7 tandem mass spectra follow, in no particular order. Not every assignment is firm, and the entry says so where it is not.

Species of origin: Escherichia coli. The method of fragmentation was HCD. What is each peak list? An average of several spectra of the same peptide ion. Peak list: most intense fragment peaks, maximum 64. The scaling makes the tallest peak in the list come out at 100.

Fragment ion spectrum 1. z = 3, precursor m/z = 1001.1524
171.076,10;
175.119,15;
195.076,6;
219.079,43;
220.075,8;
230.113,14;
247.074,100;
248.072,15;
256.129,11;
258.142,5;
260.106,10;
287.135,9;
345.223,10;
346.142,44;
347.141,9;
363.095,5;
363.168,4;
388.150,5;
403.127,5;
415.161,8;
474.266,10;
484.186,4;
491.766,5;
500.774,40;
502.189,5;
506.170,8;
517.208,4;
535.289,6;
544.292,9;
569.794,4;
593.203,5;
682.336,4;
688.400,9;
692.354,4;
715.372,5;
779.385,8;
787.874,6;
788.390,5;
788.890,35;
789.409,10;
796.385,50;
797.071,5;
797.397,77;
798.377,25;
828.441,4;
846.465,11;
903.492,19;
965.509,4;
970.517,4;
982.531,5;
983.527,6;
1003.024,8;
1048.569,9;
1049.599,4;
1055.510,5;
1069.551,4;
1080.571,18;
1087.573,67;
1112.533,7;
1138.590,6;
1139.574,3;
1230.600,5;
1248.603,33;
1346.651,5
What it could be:
#1 MVLETGEHPGTLKDM(+15.99)VC(+57.02)SPGGTTIEAVR - fair
#2 M(+15.99)VLETGEHPGTLKDMVC(+57.02)SPGGTTIEAVR - speculative
What each peak is, taking the likeliest candidate: 175.119: y1; 256.129: internal-PGT; 345.223: y3; 347.141: internal-VC(+57.02)S; 474.266: y4; 491.766: y10-H2O++; 500.774: y10++; 535.289: y11-H2O++; 544.292: y11++; 688.400: y6; 828.441: y8-H2O; 846.465: y8; 903.492: y9; 982.531: y10-H2O; 983.527: y10-NH3; 1069.551: y11-H2O; 1087.573: y11; 1112.533: y21-H2O++; 1346.651: y13

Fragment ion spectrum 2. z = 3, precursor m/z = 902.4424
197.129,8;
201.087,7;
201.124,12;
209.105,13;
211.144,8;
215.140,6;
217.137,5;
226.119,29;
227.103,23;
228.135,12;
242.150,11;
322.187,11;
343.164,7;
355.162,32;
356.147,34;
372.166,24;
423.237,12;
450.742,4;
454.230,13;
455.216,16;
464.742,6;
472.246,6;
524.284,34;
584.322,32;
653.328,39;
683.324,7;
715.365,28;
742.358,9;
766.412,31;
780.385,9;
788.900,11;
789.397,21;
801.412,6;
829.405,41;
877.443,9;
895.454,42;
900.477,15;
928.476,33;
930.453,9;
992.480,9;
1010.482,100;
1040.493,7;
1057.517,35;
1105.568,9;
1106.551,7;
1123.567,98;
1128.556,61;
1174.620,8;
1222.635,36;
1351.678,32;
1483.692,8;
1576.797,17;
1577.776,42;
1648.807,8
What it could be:
#1 AHYVLMNVEAPQ(+0.98)EVIDELETTFR - firm
Intensity explained: 83%
What each peak is: 201.087: internal-EA; 209.105: b2; 227.103: internal-PQ(+0.98); 322.187: y2; 343.164: internal-NVE; 356.147: internal-PQ(+0.98)E; 372.166: b3; 423.237: y3; 455.216: internal-PQ(+0.98)EV; 464.742: b8++; 524.284: y4; 584.322: b5; 653.328: y5; 683.324: internal-PQ(+0.98)EVID; 715.365: b6; 766.412: y6; 780.385: y13-H2O++; 789.397: y13++; 801.412: a7; 829.405: b7; 877.443: y7-H2O; 895.454: y7; 900.477: a8; 928.476: b8; 930.453: y16-NH3++; 992.480: y8-H2O; 1010.482: y8; 1040.493: b9-NH3; 1057.517: b9; 1106.551: y9-NH3; 1123.567: y9; 1128.556: b10; 1222.635: y10; 1351.678: y11; 1483.692: b13; 1577.776: y13; 1648.807: y14

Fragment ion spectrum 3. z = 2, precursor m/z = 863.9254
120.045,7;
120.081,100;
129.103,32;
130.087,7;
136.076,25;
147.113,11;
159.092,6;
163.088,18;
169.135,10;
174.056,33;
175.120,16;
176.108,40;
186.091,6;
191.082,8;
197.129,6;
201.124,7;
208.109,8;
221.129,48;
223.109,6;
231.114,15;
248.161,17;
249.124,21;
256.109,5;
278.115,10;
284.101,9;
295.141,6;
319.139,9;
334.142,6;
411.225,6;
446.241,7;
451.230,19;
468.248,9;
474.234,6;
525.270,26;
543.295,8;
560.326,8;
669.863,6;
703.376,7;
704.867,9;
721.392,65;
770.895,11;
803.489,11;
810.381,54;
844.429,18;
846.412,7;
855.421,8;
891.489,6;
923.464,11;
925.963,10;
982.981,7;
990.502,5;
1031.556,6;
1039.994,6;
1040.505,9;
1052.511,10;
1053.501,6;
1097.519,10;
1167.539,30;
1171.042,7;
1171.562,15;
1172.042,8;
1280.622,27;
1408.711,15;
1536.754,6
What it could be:
#1 W(+3.99)QKIDEIPFDFER - firm
Intensity explained: 37%
What each peak is: 120.081: F immonium; 159.092: W immonium; 163.088: a1; 175.120: y1; 319.139: b2; 451.230: y3; 543.295: b4-NH3; 560.326: b4; 704.867: y11++; 810.381: y6; 855.421: precursor-NH3++; 923.464: y7; 1052.511: y8; 1053.501: y8 isotope; 1167.539: y9; 1280.622: y10; 1408.711: y11; 1536.754: y12

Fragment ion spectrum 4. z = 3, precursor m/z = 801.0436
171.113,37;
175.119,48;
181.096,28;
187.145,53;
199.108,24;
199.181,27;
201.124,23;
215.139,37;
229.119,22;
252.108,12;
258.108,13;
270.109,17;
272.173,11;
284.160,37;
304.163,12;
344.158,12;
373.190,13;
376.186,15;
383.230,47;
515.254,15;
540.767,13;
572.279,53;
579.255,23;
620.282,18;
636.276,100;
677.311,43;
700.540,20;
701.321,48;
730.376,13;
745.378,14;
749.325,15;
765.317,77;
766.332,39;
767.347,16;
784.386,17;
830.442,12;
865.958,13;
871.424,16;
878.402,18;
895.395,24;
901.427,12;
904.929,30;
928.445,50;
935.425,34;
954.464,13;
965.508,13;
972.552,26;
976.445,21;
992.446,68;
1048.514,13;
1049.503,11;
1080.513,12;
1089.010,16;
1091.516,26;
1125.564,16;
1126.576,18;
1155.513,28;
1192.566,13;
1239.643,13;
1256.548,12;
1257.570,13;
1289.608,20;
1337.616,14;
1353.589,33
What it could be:
#1 TLC(+71.04)VVQEGFPTYGGLEGGAM(+15.99)ER - firm
Intensity explained: 55%
What each peak is: 175.119: y1; 187.145: a2; 215.139: b2; 304.163: y2; 373.190: internal-C(+71.04)VV; 515.254: y5-CH4SO; 572.279: y6-CH4SO; 579.255: y5; 636.276: y6; 677.311: y13++; 701.321: y7-CH4SO; 765.317: y7; 766.332: y7 isotope; 767.347: y7 2nd isotope; 871.424: y9-CH4SO; 878.402: y8; 928.445: y10-CH4SO; 935.425: y9; 992.446: y10; 1048.514: b9; 1049.503: b9 isotope; 1091.516: y11-CH4SO; 1155.513: y11; 1192.566: y12-CH4SO; 1256.548: y12; 1257.570: y12 isotope; 1289.608: y13-CH4SO

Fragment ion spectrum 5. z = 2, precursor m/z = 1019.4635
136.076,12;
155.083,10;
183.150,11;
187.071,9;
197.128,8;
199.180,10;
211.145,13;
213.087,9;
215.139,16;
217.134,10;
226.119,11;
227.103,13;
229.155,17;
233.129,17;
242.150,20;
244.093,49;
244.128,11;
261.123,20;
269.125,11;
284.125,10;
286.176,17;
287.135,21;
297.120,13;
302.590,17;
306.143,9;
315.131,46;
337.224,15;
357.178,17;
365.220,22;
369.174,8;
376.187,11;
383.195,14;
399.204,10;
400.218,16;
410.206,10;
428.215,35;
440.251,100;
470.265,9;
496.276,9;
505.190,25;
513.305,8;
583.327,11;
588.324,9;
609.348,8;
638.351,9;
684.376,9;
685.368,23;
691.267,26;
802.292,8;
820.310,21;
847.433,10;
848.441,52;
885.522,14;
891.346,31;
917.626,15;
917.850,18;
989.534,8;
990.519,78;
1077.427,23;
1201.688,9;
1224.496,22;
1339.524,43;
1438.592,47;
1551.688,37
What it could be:
#1 ADGAILVDFWAEWC(+57.02)GPCK - tentative
What each peak is: 187.071: b2; 244.093: b3; 287.135: a4; 297.120: b4-H2O; 315.131: b4; 400.218: a5; 410.206: b5-H2O; 428.215: b5; 691.267: y11-NH3++

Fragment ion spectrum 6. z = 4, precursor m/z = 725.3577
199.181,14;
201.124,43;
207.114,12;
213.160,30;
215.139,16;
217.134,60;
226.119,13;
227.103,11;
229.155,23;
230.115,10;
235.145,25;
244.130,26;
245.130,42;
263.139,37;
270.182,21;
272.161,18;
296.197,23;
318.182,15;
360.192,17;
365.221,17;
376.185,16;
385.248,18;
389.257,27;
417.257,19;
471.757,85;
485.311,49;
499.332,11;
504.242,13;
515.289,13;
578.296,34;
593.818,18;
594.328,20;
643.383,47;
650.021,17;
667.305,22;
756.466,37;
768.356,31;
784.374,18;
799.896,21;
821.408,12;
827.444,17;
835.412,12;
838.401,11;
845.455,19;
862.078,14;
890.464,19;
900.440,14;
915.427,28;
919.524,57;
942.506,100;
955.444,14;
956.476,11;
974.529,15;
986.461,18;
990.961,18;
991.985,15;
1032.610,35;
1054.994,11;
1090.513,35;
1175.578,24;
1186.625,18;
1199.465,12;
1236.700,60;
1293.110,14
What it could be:
#1 LSIAYGIAQ(+0.98)AMHREGAELAFTYQNDK - firm
Intensity explained: 22%
What each peak is: 201.124: b2; 244.130: y2-H2O; 272.161: internal-SIA; 296.197: b3-H2O; 376.185: y3; 385.248: b4; 504.242: y4; 667.305: y5; 768.356: y6; 784.374: y21+++; 821.408: y14++; 900.440: b17++; 915.427: y7; 955.444: y16++; 986.461: y8; 990.961: y17++; 1293.110: y23++

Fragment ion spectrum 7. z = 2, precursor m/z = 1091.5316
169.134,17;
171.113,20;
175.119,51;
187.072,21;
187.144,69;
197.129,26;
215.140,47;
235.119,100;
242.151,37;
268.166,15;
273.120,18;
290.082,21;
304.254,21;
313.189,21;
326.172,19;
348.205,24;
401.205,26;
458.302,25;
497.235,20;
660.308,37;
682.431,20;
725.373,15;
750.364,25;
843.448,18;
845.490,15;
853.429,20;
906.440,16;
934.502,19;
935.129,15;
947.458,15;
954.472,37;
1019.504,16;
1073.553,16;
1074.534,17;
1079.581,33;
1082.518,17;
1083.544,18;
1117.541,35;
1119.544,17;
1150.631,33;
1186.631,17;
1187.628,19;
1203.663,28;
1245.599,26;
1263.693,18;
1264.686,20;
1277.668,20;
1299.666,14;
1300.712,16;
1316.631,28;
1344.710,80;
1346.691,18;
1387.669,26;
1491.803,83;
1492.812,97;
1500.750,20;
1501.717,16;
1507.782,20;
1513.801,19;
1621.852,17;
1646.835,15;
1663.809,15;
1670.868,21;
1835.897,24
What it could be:
#1 TLADC(+57.02)EPMLASF(+0.98)YHATLLK - good
Intensity explained: 21%
What each peak is: 187.144: a2; 197.129: b2-H2O; 215.140: b2; 268.166: b3-H2O; 401.205: b4; 682.431: y6; 845.490: y7; 1082.518: precursor-H2O++; 1264.686: y11; 1492.812: y13; 1621.852: y14